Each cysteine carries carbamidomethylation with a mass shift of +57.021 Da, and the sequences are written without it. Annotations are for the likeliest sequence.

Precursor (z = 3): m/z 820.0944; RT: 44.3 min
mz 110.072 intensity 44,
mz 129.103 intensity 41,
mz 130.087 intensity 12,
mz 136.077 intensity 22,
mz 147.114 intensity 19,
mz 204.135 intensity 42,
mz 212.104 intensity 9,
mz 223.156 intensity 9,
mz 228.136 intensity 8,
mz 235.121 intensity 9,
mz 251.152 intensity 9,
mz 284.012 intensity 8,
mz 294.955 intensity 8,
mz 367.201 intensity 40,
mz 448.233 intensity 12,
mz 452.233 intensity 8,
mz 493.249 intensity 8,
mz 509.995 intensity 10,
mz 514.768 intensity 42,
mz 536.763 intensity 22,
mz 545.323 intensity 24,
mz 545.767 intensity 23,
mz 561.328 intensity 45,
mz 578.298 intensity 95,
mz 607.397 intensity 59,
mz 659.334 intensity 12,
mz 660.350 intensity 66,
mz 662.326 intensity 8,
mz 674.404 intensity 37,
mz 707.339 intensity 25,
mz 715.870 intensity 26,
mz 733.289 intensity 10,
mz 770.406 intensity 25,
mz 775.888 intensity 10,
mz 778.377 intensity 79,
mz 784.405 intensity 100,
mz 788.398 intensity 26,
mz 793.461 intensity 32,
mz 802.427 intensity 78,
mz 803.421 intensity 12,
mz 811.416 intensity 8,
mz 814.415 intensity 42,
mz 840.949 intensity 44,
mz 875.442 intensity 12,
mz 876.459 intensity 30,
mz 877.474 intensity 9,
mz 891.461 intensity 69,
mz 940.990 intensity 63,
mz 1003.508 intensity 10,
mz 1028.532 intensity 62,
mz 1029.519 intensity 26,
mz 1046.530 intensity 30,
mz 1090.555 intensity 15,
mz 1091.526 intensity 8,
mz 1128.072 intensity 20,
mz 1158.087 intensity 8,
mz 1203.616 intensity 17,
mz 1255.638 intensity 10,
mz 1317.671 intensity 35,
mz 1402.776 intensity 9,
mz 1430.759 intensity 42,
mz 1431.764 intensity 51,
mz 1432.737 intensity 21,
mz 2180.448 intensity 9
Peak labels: 147.114 (y1+), 204.135 (y2+), 367.201 (y3+), 578.298 (y5+), 707.339 (y6+), 778.377 (y7+), 891.461 (y8+), 1028.532 (y9+), 514.768 (y9++), 1255.638 (y11+), 545.323 (b5+), 660.350 (b6+), 788.398 (b7+), 875.442 (b8+), 1003.508 (b9+), 545.767 (b10++), 1203.616 (b11+), 1317.671 (b12+), 659.334 (b12++), 1430.759 (b13+), 715.870 (b13++), 784.405 (b14++), 840.949 (b15++), 876.459 (b16++), 940.990 (b17++), 1046.530 (b19++), 1128.072 (b20++), 129.103 (y1-H2O+), 130.087 (y1-NH3+), 770.406 (b7-H2O+), 493.249 (b9-H2O++), 536.763 (b10-H2O++), 775.888 (b14-NH3++), 814.415 (precursor-NH3+++), 212.104 (internal-PN), 223.156 (internal-IH-CO), 228.136 (internal-LN), 251.152 (internal-IH), 110.072 (Imm-H), 136.077 (Imm-Y), 1431.764 (b13+ iso1)
Potential peptides:
- RGAFIDQSQSLNIHIAEPNYGK 0.99
Theoretical neutral mass: 2457.2401 Da
Error: +8.7 ppm
Explained intensity: 75%
Backbone bonds with an ion: 16 of 21
Neutral mass: 2457.261 Da

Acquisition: The sample is from Homo sapiens. Fragment ions were generated by HCD.